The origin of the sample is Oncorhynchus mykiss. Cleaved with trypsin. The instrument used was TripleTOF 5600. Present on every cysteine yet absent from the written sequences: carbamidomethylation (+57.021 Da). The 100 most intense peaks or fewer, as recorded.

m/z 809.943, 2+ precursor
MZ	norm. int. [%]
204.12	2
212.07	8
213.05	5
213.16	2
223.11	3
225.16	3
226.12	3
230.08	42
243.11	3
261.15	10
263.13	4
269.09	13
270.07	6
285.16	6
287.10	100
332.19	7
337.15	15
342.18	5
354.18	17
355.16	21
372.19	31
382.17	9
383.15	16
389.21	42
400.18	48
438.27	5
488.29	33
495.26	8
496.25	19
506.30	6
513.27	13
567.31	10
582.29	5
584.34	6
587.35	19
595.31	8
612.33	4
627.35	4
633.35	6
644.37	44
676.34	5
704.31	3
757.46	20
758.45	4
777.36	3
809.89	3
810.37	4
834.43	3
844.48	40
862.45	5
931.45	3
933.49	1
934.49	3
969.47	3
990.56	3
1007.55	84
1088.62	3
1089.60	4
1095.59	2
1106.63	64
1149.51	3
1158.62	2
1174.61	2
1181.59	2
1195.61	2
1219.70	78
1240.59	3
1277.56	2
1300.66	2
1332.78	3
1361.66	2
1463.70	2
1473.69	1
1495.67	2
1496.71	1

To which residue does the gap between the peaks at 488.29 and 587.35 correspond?
Here the gap is 99.06, a match for valine (V) with its residue mass of 99.07.

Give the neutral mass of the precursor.
By the relation M = (m/z − 1.00728) × 2, M is 1617.871 Da.

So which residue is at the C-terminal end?
It is lysine (K).

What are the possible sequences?
DNGIIVYSIGVVGANK
Confidence: secure, 99%

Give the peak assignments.
m/z 287.10: b3
m/z 1007.55: y10
m/z 1219.70: y12
m/z 1106.63: y11
m/z 400.18: b4
m/z 644.37: y7
m/z 389.21: y4
m/z 230.08: b2
m/z 844.48: y9
m/z 488.29: y5
m/z 372.19: y4-NH3
m/z 757.46: y8
m/z 587.35: y6
m/z 496.25: b5-NH3
m/z 383.15: b4-NH3
m/z 269.09: b3-H2O
m/z 513.27: b5
m/z 261.15: y2
m/z 382.17: b4-H2O
m/z 212.07: b2-H2O
m/z 495.26: b5-H2O
m/z 595.31: b6-NH3
m/z 332.19: y3
m/z 584.34: a6
m/z 270.07: b3-NH3
m/z 213.05: b2-NH3
m/z 342.18: internal VGAN
m/z 612.33: b6
m/z 627.35: y7-NH3
m/z 1089.60: y11-NH3
m/z 1088.62: y11-H2O
m/z 1332.78: y13
m/z 213.16: internal IV

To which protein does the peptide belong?
Collagen type VI alpha 6 chain (A0A8C7NLH4), residues 873 to 888; it is shared, with other genes numbering 5.

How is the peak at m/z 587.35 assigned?
m/z 587.35 = y6; the last 6 residues (VVGANK), charge 1+.